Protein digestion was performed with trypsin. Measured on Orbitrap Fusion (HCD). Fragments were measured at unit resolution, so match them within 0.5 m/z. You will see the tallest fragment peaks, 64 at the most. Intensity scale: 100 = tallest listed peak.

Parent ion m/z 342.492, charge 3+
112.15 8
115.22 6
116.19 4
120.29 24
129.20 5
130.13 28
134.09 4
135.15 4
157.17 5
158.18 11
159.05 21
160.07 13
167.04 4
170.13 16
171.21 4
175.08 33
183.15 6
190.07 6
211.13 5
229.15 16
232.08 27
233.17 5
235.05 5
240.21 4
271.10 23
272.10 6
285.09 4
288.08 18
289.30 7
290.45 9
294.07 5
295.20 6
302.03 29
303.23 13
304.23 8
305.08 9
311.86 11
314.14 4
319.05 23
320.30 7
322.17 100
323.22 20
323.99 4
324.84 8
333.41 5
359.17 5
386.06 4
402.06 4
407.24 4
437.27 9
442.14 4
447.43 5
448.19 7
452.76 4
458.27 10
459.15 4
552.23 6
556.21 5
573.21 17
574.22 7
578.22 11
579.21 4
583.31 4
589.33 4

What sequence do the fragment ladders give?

With a charge of 3+, the precursor at m/z 342.492 amounts to 1024.454 Da as a neutral molecule.

Series: y; read from: C-terminus; start: water plus a proton (19.018):
y1 175.08: +156.06 = R
y2 322.17: +147.09 = F
y3 437.27: +115.10 = D
y4 552.23: +114.96 = D
The whole peptide (MH+) lies 473.23 above the last y ion, matching an unread stretch

The b series is read from the N-terminus and starts from a proton (1.007):
b2 288.08: +287.07 = a gap consistent with M + R, or T + W
b4 589.33: +301.25 = a gap consistent with D + W
From the last b ion up to MH+ less water: 418.12 = an unread stretch

From b 288.08, y 552.23 and the neutral mass: 186.16 = W

That gives (287.07 Da)WDDFR; these steps do not settle the rest.

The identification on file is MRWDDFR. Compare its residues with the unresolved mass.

MR accounts for the 287.07 gap (calc. 287.142).
Whole peptide: calculated 1024.455 Da, measured 1024.454.

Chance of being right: 99%
Ion assignments: y1 175.08, y2 322.17, y3 437.27, y4 552.23, b2 288.08, b4 589.33, y2-NH3 305.08, b2-NH3 271.10, imm F 120.29, imm W 159.05